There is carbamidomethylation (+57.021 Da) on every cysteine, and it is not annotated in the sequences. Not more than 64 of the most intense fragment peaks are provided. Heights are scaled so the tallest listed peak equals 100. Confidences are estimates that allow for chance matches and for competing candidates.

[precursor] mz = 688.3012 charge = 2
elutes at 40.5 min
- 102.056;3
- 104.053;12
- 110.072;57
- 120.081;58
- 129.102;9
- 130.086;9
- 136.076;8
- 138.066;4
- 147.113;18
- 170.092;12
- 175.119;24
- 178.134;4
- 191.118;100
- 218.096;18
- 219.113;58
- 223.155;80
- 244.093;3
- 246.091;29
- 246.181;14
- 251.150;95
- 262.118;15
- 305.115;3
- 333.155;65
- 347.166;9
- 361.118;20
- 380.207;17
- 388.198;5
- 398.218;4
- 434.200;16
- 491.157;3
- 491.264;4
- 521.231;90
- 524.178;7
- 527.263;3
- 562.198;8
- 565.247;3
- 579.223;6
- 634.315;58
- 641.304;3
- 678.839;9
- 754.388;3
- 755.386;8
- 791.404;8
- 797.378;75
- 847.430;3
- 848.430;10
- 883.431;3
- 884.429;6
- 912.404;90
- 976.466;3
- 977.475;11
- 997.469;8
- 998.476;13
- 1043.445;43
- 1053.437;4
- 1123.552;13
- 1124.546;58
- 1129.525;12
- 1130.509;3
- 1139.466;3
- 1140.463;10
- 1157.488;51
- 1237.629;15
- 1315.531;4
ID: AFNMDYISSGDR
Certainty: 99%
Mods: none
Chemical formula: C58H86N16O21S
Precursor mass error: +0.3 ppm
Share of listed intensity explained: 61%
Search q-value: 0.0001
Source protein: GTP:AMP phosphotransferase, mitochondrial (Adk3, A0A9P0CI29)
Protein's organism: Psylliodes chrysocephalus
Measured neutral mass: 1374.588 Da
Order not shown by the fragments: A1-F2, G10-D11
Interpreted peaks: 104.053 (immonium M), 120.081 (immonium F), 136.076 (immonium Y), 175.119 (y1), 191.118 (a2), 218.096 (NM-CO internal), 219.113 (b2), 246.091 (NM internal), 262.118 (FN internal), 333.155 (b3), 347.166 (y3), 361.118 (NMD internal), 434.200 (y4), 521.231 (y5), 524.178 (NMDY internal), 562.198 (b5-NH3), 579.223 (b5), 634.315 (y6), 797.378 (y7), 912.404 (y8), 1043.445 (y9), 1140.463 (y10-NH3), 1157.488 (y10)
Probably co-isolated: HLFEGGLENMVK/2 at m/z 687.35, with 147.113 (y1), 246.181 (y2), 251.150 (b2), 398.218 (b3), 491.264 (y4), 527.263 (b4), 641.304 (b6), 754.388 (b7), 847.430 (y8), 883.431 (b8), 997.469 (b9)

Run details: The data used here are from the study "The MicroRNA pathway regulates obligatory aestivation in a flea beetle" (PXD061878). The sample was sourced from Psylliodes chrysocephalus. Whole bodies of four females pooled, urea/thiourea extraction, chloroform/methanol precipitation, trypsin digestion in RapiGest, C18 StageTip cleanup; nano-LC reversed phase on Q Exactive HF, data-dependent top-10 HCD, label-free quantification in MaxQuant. Experimental condition: material: whole body, adult females (pool of 4). The proteins were cleaved with trypsin. Fragmentation: HCD.